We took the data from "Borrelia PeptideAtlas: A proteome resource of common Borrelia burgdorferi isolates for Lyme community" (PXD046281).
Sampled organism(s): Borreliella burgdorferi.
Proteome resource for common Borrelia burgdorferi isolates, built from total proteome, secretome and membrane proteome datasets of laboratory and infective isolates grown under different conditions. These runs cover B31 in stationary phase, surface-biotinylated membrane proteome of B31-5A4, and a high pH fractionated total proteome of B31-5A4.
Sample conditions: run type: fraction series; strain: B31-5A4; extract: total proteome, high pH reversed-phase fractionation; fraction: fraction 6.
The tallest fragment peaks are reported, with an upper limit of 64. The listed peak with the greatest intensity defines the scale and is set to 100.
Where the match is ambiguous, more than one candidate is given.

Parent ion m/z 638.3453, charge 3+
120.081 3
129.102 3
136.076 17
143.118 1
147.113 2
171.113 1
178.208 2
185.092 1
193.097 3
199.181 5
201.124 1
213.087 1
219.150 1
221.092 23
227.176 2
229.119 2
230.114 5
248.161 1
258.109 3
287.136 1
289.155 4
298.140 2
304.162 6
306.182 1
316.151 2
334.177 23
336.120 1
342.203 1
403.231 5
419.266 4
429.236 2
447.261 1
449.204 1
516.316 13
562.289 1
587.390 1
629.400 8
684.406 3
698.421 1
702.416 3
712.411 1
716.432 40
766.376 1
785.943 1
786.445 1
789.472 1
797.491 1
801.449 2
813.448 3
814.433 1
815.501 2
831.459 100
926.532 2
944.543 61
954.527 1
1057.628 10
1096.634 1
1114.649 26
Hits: no peptide assigned